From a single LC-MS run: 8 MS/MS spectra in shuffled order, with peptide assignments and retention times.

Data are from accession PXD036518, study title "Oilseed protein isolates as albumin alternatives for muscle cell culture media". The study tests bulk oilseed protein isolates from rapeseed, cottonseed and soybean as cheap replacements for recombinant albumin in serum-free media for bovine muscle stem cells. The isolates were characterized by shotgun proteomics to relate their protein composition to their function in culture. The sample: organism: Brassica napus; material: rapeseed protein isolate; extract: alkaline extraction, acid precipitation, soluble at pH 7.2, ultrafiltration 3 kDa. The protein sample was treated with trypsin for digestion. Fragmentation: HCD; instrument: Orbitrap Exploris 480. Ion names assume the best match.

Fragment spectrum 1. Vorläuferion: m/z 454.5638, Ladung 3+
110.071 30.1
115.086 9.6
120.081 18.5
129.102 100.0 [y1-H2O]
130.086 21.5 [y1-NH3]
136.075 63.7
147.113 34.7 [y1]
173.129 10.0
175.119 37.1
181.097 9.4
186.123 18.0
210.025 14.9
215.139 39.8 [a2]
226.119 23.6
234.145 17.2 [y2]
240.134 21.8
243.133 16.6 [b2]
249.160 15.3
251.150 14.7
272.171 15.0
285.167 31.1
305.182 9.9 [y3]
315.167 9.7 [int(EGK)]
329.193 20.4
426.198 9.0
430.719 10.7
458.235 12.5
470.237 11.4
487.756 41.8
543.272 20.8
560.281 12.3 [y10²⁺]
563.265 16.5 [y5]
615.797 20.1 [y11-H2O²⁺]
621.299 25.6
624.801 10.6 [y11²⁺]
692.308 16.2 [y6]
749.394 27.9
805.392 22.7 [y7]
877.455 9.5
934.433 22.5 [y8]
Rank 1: LEGKELEEEASK
ID confidence: secure
RT (min): 32.4

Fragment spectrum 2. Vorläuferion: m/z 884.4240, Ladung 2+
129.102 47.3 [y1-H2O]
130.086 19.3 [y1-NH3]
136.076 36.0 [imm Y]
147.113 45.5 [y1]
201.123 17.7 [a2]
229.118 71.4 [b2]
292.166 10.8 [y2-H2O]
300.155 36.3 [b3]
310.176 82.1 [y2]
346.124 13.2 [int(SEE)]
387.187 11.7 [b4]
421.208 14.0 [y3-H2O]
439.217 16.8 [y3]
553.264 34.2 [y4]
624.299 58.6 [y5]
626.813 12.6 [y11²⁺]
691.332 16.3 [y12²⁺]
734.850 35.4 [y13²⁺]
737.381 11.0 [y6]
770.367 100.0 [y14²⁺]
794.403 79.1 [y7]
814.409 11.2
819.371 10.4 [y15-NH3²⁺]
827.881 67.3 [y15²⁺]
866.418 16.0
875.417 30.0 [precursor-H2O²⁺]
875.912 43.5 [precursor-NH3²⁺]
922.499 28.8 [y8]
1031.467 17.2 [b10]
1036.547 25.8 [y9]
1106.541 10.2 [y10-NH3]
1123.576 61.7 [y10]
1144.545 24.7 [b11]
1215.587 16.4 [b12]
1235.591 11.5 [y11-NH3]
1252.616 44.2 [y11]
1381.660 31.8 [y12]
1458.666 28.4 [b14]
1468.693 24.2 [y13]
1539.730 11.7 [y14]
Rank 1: IDASEESNKGIANEYK
ID confidence: secure
RT (min): 33.8

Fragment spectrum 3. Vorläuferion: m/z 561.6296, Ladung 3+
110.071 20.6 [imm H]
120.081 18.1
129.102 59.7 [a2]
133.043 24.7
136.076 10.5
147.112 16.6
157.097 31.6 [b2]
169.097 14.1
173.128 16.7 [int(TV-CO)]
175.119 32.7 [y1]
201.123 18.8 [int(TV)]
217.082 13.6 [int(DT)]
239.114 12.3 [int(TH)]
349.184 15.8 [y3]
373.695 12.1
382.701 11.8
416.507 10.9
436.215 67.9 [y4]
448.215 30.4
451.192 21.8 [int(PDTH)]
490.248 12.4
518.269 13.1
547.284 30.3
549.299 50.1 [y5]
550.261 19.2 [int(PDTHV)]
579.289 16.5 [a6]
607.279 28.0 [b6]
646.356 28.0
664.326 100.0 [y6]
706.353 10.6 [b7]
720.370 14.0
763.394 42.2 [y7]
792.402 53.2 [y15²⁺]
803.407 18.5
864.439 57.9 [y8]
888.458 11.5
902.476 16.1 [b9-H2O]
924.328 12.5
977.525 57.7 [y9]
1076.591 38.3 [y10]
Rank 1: VGPDTHVLTVDLSSSR
ID confidence: secure
RT (min): 45.5

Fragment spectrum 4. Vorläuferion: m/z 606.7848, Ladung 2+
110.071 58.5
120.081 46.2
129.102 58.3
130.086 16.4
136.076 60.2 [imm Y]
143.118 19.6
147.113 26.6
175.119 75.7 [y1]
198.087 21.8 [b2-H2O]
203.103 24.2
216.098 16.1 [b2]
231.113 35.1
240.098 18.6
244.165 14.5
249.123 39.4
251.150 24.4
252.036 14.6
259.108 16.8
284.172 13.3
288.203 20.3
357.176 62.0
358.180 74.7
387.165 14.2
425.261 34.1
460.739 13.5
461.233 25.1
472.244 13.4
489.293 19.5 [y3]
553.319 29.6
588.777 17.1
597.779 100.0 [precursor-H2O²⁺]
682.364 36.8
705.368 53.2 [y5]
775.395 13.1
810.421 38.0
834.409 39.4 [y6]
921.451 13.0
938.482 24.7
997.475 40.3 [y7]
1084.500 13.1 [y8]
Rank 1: QSYESEKWR
ID confidence: secure
RT (min): 31.7

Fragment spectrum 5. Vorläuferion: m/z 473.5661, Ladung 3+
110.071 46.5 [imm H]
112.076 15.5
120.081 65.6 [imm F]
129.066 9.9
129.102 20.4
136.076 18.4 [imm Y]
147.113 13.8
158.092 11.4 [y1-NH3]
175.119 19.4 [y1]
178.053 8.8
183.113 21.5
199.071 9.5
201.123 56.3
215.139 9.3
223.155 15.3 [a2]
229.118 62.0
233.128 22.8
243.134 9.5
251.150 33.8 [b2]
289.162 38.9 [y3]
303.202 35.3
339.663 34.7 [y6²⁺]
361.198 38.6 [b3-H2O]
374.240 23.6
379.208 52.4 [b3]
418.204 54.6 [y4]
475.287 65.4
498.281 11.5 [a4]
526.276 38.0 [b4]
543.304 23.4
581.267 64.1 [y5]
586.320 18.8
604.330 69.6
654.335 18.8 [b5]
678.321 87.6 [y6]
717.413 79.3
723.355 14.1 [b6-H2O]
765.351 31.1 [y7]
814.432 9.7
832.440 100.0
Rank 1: HLQFQSPYEGGR
ID confidence: secure
RT (min): 37.3

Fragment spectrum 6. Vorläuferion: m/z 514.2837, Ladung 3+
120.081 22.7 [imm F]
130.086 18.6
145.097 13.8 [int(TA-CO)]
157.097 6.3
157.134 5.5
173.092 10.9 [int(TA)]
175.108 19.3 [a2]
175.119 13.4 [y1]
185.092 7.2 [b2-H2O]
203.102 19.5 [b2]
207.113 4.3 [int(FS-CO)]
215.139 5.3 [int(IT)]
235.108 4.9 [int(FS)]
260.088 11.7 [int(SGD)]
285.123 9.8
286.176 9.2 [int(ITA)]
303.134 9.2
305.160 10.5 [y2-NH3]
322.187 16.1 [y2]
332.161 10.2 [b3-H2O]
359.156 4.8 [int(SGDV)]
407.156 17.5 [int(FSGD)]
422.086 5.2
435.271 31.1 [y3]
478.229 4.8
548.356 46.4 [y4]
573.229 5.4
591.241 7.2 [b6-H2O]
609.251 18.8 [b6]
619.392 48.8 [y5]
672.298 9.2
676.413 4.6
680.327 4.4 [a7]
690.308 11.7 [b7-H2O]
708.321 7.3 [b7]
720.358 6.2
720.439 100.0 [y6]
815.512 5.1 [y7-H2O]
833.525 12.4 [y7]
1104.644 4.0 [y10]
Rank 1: TTFSGDVITALLFR
ID confidence: secure
RT (min): 67.6

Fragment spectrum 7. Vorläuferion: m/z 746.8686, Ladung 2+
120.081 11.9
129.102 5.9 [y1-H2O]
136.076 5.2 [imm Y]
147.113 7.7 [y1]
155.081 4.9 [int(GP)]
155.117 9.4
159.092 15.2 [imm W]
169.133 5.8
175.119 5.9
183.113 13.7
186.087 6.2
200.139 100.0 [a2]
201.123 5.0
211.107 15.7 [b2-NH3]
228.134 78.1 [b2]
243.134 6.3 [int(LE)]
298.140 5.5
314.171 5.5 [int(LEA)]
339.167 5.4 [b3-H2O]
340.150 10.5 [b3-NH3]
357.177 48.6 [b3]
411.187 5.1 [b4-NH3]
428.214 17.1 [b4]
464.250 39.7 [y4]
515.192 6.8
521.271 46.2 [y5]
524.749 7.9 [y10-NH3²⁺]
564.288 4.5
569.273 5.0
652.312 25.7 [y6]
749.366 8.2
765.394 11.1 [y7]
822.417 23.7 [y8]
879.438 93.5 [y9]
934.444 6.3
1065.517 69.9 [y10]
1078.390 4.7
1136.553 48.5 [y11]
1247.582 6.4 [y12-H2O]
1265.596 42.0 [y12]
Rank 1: NLEAWGGLMGPGYK
ID confidence: secure
RT (min): 54.7

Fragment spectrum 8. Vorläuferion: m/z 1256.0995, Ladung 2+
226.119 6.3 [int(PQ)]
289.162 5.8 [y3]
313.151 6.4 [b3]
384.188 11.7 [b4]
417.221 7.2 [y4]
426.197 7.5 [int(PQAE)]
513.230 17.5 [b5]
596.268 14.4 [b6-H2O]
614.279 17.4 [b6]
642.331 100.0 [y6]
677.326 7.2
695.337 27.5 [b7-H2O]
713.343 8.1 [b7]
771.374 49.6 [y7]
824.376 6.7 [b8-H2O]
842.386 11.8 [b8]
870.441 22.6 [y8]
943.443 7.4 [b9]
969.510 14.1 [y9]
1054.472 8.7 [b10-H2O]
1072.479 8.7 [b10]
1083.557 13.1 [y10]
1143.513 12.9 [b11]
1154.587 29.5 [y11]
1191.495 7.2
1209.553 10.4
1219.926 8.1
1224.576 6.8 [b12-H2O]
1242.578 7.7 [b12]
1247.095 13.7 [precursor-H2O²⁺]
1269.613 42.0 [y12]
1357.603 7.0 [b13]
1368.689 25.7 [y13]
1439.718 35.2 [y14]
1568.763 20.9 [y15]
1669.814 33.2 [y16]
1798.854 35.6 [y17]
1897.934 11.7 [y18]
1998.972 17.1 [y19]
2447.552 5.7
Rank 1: SPQAETVETEAVDANVVEPQQGGR
ID confidence: secure
RT (min): 45.6